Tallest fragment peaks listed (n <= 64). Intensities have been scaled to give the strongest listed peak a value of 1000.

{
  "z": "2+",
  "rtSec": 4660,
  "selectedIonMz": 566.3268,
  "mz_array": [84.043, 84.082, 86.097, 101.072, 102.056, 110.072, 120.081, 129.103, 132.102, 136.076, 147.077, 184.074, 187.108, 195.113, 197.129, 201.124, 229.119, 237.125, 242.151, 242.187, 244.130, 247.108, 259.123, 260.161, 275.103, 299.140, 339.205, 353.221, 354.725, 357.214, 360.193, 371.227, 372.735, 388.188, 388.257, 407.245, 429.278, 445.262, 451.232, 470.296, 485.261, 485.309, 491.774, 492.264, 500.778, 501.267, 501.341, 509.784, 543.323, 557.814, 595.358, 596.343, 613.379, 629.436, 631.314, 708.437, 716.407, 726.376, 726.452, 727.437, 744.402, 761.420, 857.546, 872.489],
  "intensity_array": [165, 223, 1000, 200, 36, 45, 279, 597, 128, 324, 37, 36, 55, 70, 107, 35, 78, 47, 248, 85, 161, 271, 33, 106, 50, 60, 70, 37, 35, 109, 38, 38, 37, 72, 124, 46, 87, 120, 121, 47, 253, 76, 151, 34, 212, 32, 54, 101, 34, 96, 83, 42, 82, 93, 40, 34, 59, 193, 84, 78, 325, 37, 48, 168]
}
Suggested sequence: [-17.0265]-QYLDKLKQL (very strong)
Chemical formula: C53H86N12O15 | Theoretical neutral mass: 1130.6336 Da | Precursor mass error: +4.8 ppm | Explained intensity: 65% | Bonds covered: 7 of 8 | Protein: Mediator of RNA polymerase II transcription subunit 15 (MED15, Q96RN5) | Location: 531-539 | Protein's organism: Homo sapiens | Precursor neutral mass: 1130.639 Da | Order taken from the database: Q1-Y2
Peaks accounted for: a(1) (84.043), K-NH3 immonium (84.082), L/I immonium (86.097), Q immonium (101.072), y(1) (132.102), Y immonium (136.076), internal LD-CO (201.124), internal LD (229.119), y(2)-H2O (242.151), internal KL (242.187), internal DK (244.130), a(2) (247.108), y(2) (260.161), b(2) (275.103), internal LDK (357.214), a(3) (360.193), y(3)-NH3 (371.227), y(6)^2 (372.735), b(3) (388.188), y(3) (388.257), y(7)^2 (429.278), internal LDKL (470.296), internal DKLK (485.309), b(8)-H2O^2 (491.774), b(8)-NH3^2 (492.264), b(8)^2 (500.778), y(4) (501.341), prec-NH3^2 (557.814), y(5) (629.436), b(5) (631.314), y(6)-H2O (726.452), y(6)-NH3 (727.437), b(6) (744.402), y(7) (857.546), b(7) (872.489)

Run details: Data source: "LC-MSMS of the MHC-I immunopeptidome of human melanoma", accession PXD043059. The sample was obtained from Homo sapiens. These are peptides measured without any protease digest. Run on orbitrap.